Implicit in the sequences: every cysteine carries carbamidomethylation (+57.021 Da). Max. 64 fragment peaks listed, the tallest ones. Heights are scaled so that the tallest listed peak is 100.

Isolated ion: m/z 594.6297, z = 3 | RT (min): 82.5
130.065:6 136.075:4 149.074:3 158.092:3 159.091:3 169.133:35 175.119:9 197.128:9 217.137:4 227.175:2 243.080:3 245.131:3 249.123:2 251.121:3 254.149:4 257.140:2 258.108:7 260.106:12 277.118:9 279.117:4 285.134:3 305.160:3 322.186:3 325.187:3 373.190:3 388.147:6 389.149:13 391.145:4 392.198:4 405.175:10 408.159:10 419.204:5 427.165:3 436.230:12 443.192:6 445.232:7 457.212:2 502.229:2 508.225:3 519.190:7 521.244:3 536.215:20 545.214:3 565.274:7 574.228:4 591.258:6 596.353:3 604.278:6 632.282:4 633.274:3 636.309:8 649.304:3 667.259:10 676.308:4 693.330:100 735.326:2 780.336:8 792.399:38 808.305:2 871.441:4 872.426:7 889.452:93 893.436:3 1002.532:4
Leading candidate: MQEFMILPVGAENFR
Estimated confidence: 0.99
Calculated mass: 1780.8640 Da
Intensity explained: 85%
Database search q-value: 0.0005
Neutral mass: 1780.867 Da
Fragment assignments:
158.092	y1-NH3
169.133	internal PV-CO
175.119	y1
197.128	internal PV
217.137	internal MI-CO
227.175	internal IL
243.080	b2-NH3
245.131	internal MI
249.123	internal EF-CO
251.121	internal FM-CO
254.149	internal PVG
258.108	internal QE
260.106	b2
277.118	internal EF
279.117	internal FM
305.160	y2-NH3
322.186	y2
325.187	internal PVGA
389.149	b3
392.198	internal FMI
405.175	internal QEF
408.159	internal EFM
419.204	y3-NH3
436.230	y3
445.232	y8++
508.225	a4
519.190	b4-NH3
521.244	internal EFMI
536.215	b4
565.274	y4
636.309	y5
667.259	b5
676.308	y6-NH3
693.330	y6
780.336	b6
792.399	y7
871.441	y8-H2O
872.426	y8-NH3
889.452	y8
1002.532	y9

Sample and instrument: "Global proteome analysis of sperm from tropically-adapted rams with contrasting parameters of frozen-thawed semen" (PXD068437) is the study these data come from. The sample originates from Ovis aries. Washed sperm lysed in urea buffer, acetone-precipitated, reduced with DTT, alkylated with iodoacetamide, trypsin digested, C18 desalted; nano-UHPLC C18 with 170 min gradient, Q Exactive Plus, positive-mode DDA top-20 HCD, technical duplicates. Experimental condition: strain: hair sheep. For digestion, trypsin was used. The instrument was Q Exactive Plus.